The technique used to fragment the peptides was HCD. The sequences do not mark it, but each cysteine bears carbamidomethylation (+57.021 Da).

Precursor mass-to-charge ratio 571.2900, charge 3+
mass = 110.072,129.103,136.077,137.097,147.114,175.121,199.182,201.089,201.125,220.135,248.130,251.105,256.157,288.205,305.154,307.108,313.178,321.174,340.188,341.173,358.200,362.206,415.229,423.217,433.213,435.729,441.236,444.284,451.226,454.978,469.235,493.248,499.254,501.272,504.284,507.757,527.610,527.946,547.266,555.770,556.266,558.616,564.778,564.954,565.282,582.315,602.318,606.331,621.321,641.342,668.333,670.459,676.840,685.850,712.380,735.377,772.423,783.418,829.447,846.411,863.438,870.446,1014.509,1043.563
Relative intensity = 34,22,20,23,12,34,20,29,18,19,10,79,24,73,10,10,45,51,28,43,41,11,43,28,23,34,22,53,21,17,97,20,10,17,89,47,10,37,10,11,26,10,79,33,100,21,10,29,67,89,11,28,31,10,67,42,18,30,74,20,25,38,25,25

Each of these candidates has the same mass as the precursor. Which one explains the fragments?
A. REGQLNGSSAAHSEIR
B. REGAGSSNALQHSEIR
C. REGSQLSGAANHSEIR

It is A, REGQLNGSSAAHSEIR. Per candidate, the matched b and y ions number 13 for A, 6 for B and 5 for C.

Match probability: 0.99
Marked peaks:
175.121 y(1)
288.205 y(2)
504.284 y(4)
641.342 y(5)
321.174 y(5)^2
712.380 y(6)
783.418 y(7)
870.446 y(8)
435.729 y(8)^2
1014.509 y(10)
507.757 y(10)^2
564.778 y(11)^2
621.321 y(12)^2
555.770 y(11)-18^2
556.266 y(11)-17^2
676.840 y(13)-17^2
341.173 b(6)-17^2
110.072 imm(H)
565.282 y(11)^2 M+1